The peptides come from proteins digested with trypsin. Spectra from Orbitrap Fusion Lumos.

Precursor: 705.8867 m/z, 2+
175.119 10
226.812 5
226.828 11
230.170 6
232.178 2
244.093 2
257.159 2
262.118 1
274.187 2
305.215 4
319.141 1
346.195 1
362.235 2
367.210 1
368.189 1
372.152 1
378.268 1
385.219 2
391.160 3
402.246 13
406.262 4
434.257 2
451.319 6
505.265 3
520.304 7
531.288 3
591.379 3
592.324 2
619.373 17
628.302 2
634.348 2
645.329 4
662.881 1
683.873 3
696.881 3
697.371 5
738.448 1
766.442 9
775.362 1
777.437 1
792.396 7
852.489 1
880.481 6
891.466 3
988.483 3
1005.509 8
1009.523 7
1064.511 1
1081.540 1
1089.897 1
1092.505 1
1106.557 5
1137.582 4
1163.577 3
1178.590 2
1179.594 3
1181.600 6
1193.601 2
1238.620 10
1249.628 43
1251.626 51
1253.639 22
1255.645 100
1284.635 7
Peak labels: 175.12 -> y1+, 274.19 -> y2+, 402.25 -> y3+, 531.29 -> y4+, 645.33 -> y5+, 792.40 -> y6+, 891.47 -> y7+, 1005.51 -> y8+, 406.26 -> b1+, 520.30 -> b2+, 619.37 -> b3+, 766.44 -> b4+, 880.48 -> b5+, 1009.52 -> b6+, 1137.58 -> b7+, 257.16 -> y2-NH3+, 385.22 -> y3-NH3+, 628.30 -> y5-NH3+, 988.48 -> y8-NH3+, 378.27 -> a1+, 591.38 -> a3+, 738.45 -> a4+, 852.49 -> a5+, 696.88 -> prec-H2O++, 697.37 -> prec-NH3++, 372.15 -> internal NEQ, 391.16 -> internal FNE, 305.22 -> whole tag
Top candidate: [TMTpro]-TNVFNEQVR
Probability correct: 0.99
PTMs: a TMTpro tag on the N-terminus | Monoisotopic mass: 1409.7588 Da | Explained intensity: 30% | Bonds covered: 8 of 8 | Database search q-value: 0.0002 | Residues whose order the peaks leave open: none